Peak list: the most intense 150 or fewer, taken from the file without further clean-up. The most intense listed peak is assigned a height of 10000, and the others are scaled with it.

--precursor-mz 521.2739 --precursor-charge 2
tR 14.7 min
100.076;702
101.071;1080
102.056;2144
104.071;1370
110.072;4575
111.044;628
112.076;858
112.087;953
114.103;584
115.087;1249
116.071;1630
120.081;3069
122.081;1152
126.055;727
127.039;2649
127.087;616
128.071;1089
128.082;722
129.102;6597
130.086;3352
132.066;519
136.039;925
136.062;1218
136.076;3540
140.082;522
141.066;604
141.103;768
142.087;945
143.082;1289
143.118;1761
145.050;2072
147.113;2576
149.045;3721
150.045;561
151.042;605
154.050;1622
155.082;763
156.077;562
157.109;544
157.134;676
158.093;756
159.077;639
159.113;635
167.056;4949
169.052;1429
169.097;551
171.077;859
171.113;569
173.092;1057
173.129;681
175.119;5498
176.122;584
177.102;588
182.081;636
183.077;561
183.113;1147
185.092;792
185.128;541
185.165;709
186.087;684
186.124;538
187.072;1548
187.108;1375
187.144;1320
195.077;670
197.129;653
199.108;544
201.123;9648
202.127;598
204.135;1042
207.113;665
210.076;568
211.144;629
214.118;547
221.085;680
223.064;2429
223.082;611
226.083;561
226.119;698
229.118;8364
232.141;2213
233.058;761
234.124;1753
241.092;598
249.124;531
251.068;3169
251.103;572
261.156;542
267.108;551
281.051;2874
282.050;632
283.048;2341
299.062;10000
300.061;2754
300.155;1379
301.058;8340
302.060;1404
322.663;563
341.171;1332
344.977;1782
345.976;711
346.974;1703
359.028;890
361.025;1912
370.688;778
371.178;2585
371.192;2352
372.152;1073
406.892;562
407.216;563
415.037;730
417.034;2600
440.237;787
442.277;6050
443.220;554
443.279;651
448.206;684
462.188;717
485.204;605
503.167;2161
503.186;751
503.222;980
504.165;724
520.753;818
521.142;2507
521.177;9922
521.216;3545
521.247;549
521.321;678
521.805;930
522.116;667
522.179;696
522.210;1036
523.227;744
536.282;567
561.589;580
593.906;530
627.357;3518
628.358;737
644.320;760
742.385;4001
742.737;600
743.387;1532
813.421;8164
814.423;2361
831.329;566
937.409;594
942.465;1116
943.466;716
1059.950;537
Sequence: VEADGQPIGR
ID confidence: 0.99
Close rivals: n/a
Elemental formula: C43H72N14O16
Monoisotopic mass: 1040.5251 Da
Error: +7.8 ppm
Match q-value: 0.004
Protein's organism: Saccharomyces cerevisiae
Precursor neutral mass: 1040.533 Da
Peptide ends: one end was not made by the enzyme
Ion assignments: imm(Q) at 101.071 | imm(E) at 102.056 | imm(R-NH3) at 112.087 | y1-H2O at 157.109 | y1-NH3 at 158.093 | y1 at 175.119 | y1 M+1 at 176.122 | a2 at 201.123 | a2 M+1 at 202.127 | b2 at 229.118 | y2 at 232.141 | b3 at 300.155 | internal-ADGQ at 372.152 | y8++ at 407.216 | y4 at 442.277 | y4 M+1 at 443.279 | y6 at 627.357 | y6 M+1 at 628.358 | y7 at 742.385 | y7 M+1 at 743.387 | y8 at 813.421 | y8 M+1 at 814.423 | y9 at 942.465 | y9 M+1 at 943.466

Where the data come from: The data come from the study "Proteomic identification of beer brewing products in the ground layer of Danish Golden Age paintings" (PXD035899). Experimental condition: material: painting ground layer (canvas). Digestion: trypsin. MS instrument: Q Exactive HF | fragmentation: HCD.